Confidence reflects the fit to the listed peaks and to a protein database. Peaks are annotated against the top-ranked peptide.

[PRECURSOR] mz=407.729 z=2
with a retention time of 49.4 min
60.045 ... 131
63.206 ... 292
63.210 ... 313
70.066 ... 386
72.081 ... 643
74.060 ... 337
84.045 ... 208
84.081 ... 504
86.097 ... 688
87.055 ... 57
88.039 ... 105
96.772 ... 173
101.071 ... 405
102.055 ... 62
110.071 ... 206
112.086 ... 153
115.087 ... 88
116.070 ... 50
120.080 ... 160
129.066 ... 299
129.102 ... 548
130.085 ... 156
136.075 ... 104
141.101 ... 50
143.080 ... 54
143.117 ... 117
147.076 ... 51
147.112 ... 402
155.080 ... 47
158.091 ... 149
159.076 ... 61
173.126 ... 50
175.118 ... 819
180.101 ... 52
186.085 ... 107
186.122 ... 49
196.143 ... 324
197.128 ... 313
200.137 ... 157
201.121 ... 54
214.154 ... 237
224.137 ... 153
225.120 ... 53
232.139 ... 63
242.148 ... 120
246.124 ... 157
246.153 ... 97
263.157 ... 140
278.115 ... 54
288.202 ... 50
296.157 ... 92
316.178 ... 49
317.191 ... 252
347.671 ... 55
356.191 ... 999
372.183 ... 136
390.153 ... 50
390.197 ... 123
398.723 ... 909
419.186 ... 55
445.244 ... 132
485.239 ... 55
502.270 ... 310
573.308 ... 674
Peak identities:
175.118 → y(1)
246.153 → y(2)
317.191 → y(3)
445.244 → y(4)
502.270 → y(5)
573.308 → y(6)
242.148 → b(2)
158.091 → y(1)-NH3
485.239 → y(5)-NH3
224.137 → b(2)-H2O
225.120 → b(2)-NH3
296.157 → b(3)-NH3
101.071 → a(1)
214.154 → a(2)
398.723 → prec-H2O(2+)
84.045 → immonium Q-NH3
86.097 → immonium L/I
112.086 → immonium R-NH3
First choice: QLAGQAAR [secure]
Molecular formula: C33H59N13O11
Share of listed intensity explained: 40%
Bond coverage: 6 of 7
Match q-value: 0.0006
Order not shown by the fragments: Q1-L2

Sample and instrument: Conditions of this sample: organism: Synechococcus; treatment: cyanophage infection. enzyme=trypsin. MS instrument: Q Exactive | fragmentation: HCD.